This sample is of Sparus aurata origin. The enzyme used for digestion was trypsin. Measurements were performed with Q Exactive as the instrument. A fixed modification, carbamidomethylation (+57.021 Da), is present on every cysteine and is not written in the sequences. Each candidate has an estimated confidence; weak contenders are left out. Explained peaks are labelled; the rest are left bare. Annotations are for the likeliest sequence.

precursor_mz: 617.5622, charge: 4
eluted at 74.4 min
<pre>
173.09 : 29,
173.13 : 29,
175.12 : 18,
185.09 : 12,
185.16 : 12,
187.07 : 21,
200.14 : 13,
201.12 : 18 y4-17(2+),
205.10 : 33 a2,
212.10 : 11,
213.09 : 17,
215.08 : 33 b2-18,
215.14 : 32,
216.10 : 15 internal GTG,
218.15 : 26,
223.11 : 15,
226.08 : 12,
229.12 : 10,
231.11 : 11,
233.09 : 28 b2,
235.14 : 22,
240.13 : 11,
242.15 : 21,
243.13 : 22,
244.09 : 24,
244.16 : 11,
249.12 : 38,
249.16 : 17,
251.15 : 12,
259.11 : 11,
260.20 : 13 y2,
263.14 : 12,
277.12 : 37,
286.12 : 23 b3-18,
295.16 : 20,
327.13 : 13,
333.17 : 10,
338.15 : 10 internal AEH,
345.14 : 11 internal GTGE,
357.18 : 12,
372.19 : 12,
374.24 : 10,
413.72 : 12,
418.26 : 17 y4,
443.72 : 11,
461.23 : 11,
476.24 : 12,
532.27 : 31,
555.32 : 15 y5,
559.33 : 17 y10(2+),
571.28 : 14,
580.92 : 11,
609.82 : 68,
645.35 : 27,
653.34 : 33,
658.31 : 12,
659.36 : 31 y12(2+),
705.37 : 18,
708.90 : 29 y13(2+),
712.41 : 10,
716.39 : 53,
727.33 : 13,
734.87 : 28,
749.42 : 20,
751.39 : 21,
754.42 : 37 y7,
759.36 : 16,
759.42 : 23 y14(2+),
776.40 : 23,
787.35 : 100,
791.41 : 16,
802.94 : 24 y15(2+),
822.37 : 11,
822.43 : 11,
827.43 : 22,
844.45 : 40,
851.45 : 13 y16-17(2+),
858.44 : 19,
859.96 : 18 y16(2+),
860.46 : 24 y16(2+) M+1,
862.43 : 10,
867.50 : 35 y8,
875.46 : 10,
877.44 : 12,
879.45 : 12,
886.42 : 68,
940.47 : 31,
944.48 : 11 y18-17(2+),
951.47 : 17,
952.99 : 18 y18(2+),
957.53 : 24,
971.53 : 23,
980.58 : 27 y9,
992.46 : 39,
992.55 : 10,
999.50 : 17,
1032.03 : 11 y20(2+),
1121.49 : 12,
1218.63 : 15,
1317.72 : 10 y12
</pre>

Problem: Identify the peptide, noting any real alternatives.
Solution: MTATGTGENSTVAEHLIAQHSAIK, high, 99%